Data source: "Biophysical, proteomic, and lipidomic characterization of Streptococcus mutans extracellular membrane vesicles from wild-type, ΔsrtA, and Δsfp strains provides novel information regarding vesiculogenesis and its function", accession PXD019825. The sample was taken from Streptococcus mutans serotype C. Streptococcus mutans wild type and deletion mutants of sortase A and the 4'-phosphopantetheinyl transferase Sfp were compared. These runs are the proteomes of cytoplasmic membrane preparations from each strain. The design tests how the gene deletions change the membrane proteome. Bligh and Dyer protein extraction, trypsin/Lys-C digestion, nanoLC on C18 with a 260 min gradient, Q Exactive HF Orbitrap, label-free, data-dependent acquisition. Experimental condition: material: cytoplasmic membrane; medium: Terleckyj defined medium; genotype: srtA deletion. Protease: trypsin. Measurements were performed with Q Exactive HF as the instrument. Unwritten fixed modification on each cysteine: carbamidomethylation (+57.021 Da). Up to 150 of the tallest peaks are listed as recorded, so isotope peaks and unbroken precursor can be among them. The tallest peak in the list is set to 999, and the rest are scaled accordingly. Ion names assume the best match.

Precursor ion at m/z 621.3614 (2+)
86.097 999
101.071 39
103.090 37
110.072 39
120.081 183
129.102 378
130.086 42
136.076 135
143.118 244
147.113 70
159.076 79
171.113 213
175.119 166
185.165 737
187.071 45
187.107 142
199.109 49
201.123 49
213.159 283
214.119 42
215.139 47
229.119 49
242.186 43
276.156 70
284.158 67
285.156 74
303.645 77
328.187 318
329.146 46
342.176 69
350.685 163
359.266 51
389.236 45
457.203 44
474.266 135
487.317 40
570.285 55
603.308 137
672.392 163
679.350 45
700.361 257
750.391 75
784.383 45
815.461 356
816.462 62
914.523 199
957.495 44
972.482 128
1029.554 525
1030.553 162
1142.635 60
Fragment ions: 175.12 (y_1 +R), 815.46 (y_7), 914.52 (y_8 +V), 1029.55 (y_9 +D), 213.16 (b_2 +LV), 328.19 (b_3 +D), 185.17 (a_2), 143.12 (internal VA-CO), 171.11 (internal VA), 86.10 (imm. L/I), 816.46 (y_7 iso1), 1030.55 (y_9 iso1)
Rank 1: LVDVAQ[Deamidated]DVIIR
Posterior probability: 0.45
Other contenders: other, 0.55